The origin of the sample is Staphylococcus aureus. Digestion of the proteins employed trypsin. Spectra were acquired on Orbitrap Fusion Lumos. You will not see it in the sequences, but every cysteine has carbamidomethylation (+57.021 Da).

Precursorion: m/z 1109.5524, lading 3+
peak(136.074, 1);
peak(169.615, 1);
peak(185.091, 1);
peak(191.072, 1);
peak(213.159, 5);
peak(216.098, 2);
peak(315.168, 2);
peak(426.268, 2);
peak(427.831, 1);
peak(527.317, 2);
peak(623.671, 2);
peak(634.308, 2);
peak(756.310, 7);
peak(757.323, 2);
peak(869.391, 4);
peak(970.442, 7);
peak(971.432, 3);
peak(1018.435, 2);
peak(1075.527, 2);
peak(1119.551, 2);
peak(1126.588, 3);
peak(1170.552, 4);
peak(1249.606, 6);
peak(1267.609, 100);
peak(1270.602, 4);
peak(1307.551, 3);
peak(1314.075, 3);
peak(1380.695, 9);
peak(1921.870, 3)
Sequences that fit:
1. VLVNTPSAVGGIGDM(ox)YNELIPSLTLGCGSYGR (prob. 90%)
Mods: oxidation on M15; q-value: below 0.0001; Neutral mass: 3325.635 Da; Residues whose order the peaks leave open: V1-L2, V3-N4, P6-L19, S22-L23, G26-R32
What each peak is:
m/z 136.074: immonium Y
m/z 185.091: internal-PS
m/z 213.159: b2+
m/z 216.098: internal-NT
m/z 315.168: internal-VNT
m/z 426.268: b4+
m/z 527.317: b5+
m/z 634.308: y12++
m/z 756.310: y7+
m/z 869.391: y8+
m/z 970.442: y9+
m/z 1170.552: y11+
m/z 1249.606: y12-H2O+
m/z 1267.609: y12+
m/z 1380.695: y13+